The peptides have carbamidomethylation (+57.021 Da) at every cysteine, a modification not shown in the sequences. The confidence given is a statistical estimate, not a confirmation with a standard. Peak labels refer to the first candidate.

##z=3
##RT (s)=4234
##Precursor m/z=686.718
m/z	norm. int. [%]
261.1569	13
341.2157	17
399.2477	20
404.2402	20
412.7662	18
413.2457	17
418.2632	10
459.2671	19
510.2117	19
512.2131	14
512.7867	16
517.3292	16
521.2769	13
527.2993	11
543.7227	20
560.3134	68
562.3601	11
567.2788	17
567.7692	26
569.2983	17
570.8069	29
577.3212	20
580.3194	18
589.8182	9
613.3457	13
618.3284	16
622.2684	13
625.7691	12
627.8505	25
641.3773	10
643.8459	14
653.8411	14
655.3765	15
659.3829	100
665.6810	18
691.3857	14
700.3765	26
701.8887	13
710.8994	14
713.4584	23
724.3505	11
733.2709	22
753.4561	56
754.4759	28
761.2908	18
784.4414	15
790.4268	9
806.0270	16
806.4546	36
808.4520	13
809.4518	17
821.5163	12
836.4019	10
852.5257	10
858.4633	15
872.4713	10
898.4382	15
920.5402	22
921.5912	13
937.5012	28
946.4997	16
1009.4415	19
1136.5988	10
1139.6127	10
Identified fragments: 459.2671 [y4] | 560.3134 [y5 +T] | 659.3829 [y6 +V] | 806.4546 [y7 +F] | 413.2457 [b4] | 753.4561 [b7 +VQL] | 852.5257 [b8 +V] | 512.7867 [b10++ +GD] | 1139.6127 [b11 +D] | 700.3765 [b13++ +LF] | 641.3773 [y6-H2O] | 418.2632 [b8-NH3++] | 618.3284 [b12-NH3++] | 691.3857 [b13-H2O++] | 341.2157 [int. VQL]
Leading candidate: IGNKVQLVGDDLFVTNVAR
Reliability: 99%
PTMs: none; Theoretical neutral mass: 2057.1269 Da; Matched intensity: 35%; Cleavages seen: 9 of 18; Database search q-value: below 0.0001; Source protein: Enolase (eno, A5FN12); Protein positions: 307-325

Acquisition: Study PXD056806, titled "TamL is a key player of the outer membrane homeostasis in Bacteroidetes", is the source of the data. The sample originates from Flavobacterium johnsoniae. Sample conditions: medium: CYE medium. Protein cleavage by trypsin. Instrument of acquisition: timsTOF Pro.